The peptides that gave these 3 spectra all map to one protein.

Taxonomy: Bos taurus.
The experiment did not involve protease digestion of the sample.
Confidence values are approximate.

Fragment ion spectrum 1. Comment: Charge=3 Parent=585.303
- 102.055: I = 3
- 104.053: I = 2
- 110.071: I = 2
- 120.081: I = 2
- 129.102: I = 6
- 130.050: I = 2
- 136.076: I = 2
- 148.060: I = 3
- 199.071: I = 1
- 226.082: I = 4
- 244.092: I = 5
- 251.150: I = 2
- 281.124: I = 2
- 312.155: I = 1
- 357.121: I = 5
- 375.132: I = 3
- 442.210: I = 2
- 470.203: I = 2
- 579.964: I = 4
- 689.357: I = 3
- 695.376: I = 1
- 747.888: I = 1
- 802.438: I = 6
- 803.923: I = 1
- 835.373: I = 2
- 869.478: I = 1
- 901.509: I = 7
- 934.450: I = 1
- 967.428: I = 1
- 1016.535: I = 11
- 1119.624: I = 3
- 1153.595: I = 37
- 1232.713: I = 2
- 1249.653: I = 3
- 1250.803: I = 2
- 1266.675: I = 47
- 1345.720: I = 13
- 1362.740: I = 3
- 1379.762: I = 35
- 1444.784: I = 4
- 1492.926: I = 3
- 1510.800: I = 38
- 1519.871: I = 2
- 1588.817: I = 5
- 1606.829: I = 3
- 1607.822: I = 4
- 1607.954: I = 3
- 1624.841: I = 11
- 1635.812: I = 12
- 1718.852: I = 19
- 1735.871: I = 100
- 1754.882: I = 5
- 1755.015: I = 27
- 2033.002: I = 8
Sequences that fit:
  ENMIIHDVLQREKE (99%)
Interpreted peaks:
ion	m/z
y1	148.06
y5	689.36
y6	802.44
y7	901.51
y8	1016.54
y9	1153.60
y10	1266.68
y11	1379.76
y12	1510.80
y13	1624.84
b2	244.09
b3	375.13
b13	1606.83
b13++	803.92
y1-H2O	130.05
y10-NH3	1249.65
y11-NH3	1362.74
y13-NH3	1607.82
b2-H2O	226.08
b3-H2O	357.12
b4-H2O	470.20
b7-H2O	835.37
b8-H2O	934.45
b13-H2O	1588.82
a1	102.06
int. IH	251.15
imm. M	104.05
imm. H	110.07

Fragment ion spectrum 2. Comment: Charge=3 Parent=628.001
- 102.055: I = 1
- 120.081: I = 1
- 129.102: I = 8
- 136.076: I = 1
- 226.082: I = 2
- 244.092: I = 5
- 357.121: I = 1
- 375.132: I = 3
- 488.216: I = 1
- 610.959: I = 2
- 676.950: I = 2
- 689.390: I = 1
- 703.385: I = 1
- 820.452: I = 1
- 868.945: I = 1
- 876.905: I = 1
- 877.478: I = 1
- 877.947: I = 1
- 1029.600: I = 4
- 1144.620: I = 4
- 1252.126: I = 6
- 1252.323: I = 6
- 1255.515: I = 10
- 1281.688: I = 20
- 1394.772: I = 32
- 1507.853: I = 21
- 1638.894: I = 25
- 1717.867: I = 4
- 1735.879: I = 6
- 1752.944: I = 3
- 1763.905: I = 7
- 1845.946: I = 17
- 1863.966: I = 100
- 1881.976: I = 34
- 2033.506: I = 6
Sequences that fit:
  ENMIIHDVLQREKEK (99%)
Interpreted peaks:
ion	m/z
y5	689.39
y8	1029.60
y9	1144.62
y10	1281.69
y11	1394.77
y12	1507.85
y13	1638.89
y14	1752.94
b2	244.09
b3	375.13
b4	488.22
b14	1735.88
y1-H2O	129.10
b2-H2O	226.08
b3-H2O	357.12
b14-H2O	1717.87
a1	102.06
precursor	1881.98

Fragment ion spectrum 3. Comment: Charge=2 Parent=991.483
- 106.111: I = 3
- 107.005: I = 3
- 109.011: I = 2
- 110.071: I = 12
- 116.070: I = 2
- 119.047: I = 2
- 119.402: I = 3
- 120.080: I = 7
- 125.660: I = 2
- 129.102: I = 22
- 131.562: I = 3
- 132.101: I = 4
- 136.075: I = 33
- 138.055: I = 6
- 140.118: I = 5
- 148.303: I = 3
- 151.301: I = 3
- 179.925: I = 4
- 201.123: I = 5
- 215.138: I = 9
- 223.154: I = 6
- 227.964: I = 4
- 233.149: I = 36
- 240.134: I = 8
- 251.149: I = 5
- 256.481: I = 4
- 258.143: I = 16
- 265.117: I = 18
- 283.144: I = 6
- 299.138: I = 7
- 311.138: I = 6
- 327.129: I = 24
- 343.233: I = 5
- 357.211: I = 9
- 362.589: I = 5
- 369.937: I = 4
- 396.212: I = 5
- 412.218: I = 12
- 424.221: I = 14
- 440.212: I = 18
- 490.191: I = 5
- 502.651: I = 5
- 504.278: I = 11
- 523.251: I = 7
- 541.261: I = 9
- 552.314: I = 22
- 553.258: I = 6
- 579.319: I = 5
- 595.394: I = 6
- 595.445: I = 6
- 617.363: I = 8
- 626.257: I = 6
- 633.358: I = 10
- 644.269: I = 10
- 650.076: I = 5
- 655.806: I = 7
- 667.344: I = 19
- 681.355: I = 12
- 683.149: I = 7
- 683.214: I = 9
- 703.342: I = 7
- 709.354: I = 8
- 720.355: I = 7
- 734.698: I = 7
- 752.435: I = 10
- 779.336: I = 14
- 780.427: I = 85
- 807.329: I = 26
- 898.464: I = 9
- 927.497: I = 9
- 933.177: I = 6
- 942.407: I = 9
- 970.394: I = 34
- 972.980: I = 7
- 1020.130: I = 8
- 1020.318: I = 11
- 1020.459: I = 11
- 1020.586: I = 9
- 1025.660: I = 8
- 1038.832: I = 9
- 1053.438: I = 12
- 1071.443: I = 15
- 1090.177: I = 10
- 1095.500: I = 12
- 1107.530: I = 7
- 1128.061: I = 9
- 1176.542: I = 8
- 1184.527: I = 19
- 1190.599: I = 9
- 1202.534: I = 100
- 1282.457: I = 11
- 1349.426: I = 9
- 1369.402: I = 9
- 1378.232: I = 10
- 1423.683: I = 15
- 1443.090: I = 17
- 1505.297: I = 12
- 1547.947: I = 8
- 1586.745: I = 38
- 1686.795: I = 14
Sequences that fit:
  VEKFYIPGGDITCYYTL (99%)
Interpreted peaks:
ion	m/z
y1	132.10
y2	233.15
y3	396.21
y11	1202.53
b3	357.21
b4	504.28
b5	667.34
b6	780.43
b13	1423.68
b14	1586.75
y2-H2O	215.14
y4-H2O	541.26
y5-H2O	644.27
y11-H2O	1184.53
b13-H2O++	703.34
a2	201.12
a6	752.44
int. PGGD	327.13
int. FYI	424.22
int. PGGDI	440.21
int. KFYI	552.31
imm. F	120.08
imm. Y	136.08

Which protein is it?
Calcium-binding and coiled-coil domain-containing protein 2 (CALCOCO2, O18737).

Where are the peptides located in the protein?
VEKFYIPGGDITCYYTL (28-44), ENMIIHDVLQREKE (316-329), ENMIIHDVLQREKEK (316-330).

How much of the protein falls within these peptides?
32 of its 450 residues (7%).